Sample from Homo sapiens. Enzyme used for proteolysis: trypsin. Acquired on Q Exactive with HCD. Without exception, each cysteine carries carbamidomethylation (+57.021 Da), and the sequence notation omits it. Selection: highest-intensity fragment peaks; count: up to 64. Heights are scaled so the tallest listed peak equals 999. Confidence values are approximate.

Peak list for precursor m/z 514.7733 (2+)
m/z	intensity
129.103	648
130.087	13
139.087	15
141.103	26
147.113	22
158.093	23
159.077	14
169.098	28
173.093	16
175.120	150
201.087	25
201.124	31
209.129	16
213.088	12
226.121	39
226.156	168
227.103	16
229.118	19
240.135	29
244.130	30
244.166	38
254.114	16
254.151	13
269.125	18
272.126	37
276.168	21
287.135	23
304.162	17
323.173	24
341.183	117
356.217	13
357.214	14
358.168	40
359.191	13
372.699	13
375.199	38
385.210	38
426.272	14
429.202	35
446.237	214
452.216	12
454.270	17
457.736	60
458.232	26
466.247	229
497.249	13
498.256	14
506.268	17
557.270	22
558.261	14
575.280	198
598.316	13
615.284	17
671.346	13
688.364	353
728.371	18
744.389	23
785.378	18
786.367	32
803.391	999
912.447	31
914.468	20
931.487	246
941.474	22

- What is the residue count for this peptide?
  Number of residues: 9.

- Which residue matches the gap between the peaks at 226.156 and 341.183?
  Taking the difference yields 115.027, in agreement with aspartate (D), residue mass 115.027.

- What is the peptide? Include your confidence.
  PKDLEAAER
Chance of being right: 0.99

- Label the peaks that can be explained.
  803.391 is y7; 688.364 is y6; 931.487 is y8; 466.247 is y8++; 446.237 is y4; 575.280 is y5; 226.156 is b2; 175.120 is y1; 341.183 is b3; 457.736 is y8-NH3++; 375.199 is y3; 385.210 is internal LEAA; 272.126 is internal EAA; 429.202 is internal DLEA; 786.367 is y7-NH3; 201.124 is internal DL-CO; 244.130 is internal KD; 201.087 is internal EA; 323.173 is b3-H2O; 287.135 is y2-NH3; 158.093 is y1-NH3; 557.270 is y5-H2O; 914.468 is y8-NH3; 229.118 is internal DL; 785.378 is y7-H2O; 304.162 is y2; 454.270 is b4; 173.093 is internal EA-CO; 209.129 is b2-NH3; 254.114 is internal EAA-H2O; 426.272 is a4; 357.214 is internal KDL

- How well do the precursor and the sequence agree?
  Calculated m/z 514.7722 implies an error of +2.2 ppm.

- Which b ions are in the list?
  b2, b3 and b4.